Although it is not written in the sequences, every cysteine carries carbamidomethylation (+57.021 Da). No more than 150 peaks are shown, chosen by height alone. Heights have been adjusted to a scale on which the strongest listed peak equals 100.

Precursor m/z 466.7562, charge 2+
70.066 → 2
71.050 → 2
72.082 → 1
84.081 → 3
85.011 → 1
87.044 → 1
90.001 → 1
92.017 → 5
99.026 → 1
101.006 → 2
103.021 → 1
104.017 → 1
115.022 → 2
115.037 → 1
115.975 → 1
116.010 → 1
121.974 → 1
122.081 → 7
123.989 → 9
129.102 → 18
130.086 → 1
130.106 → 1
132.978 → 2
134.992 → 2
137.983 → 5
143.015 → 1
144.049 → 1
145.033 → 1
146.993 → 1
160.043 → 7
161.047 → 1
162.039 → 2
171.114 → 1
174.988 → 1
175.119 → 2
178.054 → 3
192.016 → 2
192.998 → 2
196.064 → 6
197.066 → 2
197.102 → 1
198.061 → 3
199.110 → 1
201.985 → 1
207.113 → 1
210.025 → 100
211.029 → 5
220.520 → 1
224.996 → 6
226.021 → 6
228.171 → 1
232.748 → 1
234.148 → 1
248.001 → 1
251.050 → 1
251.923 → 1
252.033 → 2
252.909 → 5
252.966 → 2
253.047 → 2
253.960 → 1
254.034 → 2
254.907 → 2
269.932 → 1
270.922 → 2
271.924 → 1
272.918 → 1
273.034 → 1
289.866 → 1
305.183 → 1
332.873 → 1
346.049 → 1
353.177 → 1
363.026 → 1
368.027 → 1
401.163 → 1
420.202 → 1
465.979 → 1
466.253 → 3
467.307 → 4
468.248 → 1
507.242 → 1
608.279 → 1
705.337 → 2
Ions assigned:
y2: 234.15
y3: 305.18
y4: 420.20
y5: 507.24
y6: 608.28
y7: 705.34
y7^2: 353.18
b2: 228.17
y1-H2O: 129.10
y1-NH3: 130.09
Imm-P: 70.07
Imm-V: 72.08
Imm-K-NH3: 84.08
y1-H2O M+1: 130.11
Interpretation: VKPTSDASK
Estimated confidence: 60%
Neutral mass: 931.498 Da

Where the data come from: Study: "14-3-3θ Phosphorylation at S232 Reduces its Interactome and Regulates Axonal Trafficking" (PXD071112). The sample originates from Mus musculus. The sample: material: cerebral cortex; genotype: 14-3-3θ S232A knock-in; sex: female; time: 3 months of age; extract: anti-14-3-3θ immunoprecipitation. The digesting enzyme was trypsin. Acquisition: HCD on LTQ Orbitrap Velos.